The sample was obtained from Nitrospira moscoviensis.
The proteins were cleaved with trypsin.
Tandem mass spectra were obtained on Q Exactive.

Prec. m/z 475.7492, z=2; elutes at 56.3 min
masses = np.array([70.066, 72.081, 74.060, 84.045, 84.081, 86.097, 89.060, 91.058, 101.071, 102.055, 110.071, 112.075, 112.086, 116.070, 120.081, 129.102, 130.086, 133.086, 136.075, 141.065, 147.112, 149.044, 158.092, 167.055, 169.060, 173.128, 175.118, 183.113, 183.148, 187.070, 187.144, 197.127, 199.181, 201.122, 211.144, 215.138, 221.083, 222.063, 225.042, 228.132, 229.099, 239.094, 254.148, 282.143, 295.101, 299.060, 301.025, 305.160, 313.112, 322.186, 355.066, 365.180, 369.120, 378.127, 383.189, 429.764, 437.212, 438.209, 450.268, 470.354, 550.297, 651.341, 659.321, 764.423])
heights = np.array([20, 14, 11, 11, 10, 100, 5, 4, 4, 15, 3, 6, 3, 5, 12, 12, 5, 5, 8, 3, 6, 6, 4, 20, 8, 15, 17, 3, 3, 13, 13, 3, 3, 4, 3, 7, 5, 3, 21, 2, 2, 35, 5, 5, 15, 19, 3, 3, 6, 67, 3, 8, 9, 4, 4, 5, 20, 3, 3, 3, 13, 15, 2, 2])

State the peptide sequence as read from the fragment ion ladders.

Converting the precursor at m/z 475.7492 (2+) to neutral mass gives 949.484 Da.

Reading from the C-terminal end, the y series starts at water plus a proton (19.018):
y1 175.118: +156.100 = R
y2 322.186: +147.068 = F
y3 437.212: +115.026 = D
y4 550.297: +113.085 = L/I
y5 651.341: +101.044 = T
y6 764.423: +113.082 = L/I
From the last y ion to the intact peptide (MH+): 186.07 = possibly W, or A + D, or E + G

Partial sequence: [gap 186.07]LTLDFR. Any L could be I.

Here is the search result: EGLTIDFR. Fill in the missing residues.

- EG: calculated 186.064, observed 186.07
Peptide mass: 949.487 Da (calculated).

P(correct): 0.99
Peak labels: 175.12: y(1) | 322.19: y(2) | 437.21: y(3) | 550.30: y(4) | 651.34: y(5) | 764.42: y(6) | 187.07: b(2) | 158.09: y(1)-NH3 | 305.16: y(2)-NH3 | 169.06: b(2)-H2O | 282.14: b(3)-H2O | 383.19: b(4)-H2O | 102.06: a(1) | 187.14: int. LT-CO | 197.13: int. LT-H2O | 215.14: int. LT | 74.06: T immonium | 84.05: E-H2O immonium | 86.10: L/I immonium | 112.09: R-NH3 immonium | 120.08: F immonium